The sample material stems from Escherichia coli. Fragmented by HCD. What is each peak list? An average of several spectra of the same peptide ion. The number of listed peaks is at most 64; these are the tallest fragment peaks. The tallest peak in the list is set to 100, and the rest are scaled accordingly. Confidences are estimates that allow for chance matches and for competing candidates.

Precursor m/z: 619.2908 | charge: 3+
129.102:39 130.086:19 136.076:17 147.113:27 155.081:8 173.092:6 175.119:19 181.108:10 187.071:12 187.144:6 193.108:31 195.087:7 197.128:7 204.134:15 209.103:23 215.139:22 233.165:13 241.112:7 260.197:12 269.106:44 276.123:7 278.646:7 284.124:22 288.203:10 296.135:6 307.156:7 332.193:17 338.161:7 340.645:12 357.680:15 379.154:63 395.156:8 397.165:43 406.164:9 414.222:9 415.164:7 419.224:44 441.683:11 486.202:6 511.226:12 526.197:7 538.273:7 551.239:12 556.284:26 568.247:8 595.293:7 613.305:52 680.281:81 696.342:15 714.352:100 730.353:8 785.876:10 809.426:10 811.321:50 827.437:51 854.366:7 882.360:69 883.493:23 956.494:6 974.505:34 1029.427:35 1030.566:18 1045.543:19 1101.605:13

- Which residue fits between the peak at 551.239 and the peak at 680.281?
  Gap: 129.042 | Match: glutamate (E) | Residue mass: 129.043

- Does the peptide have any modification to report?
  None.

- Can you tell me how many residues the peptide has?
  18 residues.

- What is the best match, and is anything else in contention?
  HMQPGEMAFLTGHSGAGK
Certainty: 0.99
Next best: n/a

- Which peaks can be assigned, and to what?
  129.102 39 y1-H2O
130.086 19 y1-NH3
136.076 17 ?
147.113 27 y1
155.081 8 int PG
173.092 6 ?
175.119 19 ?
181.108 10 ?
187.071 12 int GE
187.144 6 int LT-CO
193.108 31 ?
195.087 7 int GH
197.128 7 int LT-H2O
204.134 15 y2
209.103 23 ?
215.139 22 int LT
233.165 13 ?
241.112 7 a2
260.197 12 ?
269.106 44 b2
276.123 7 b5++
278.646 7 y6++
284.124 22 int PGE
288.203 10 ?
296.135 6 int TGH
307.156 7 y7++
332.193 17 y4
338.161 7 ?
340.645 12 b6++
357.680 15 y8++
379.154 63 b3-H2O
395.156 8 ?
397.165 43 b3
406.164 9 b7++
414.222 9 y9++
415.164 7 int PGEM
419.224 44 y5
441.683 11 b8++
486.202 6 int PGEMA
511.226 12 ?
526.197 7 ?
538.273 7 y6-H2O
551.239 12 b5
556.284 26 y6
568.247 8 ?
595.293 7 y7-H2O
613.305 52 y7
680.281 81 b6
696.342 15 y8-H2O
714.352 100 y8
730.353 8 y15++
785.876 10 y16-NH3++
809.426 10 y9-H2O
811.321 50 b7
827.437 51 y9
854.366 7 a8
882.360 69 b8
883.493 23 ?
956.494 6 y10-H2O
974.505 34 y10
1029.427 35 b9
1030.566 18 ?
1045.543 19 y11
1101.605 13 ?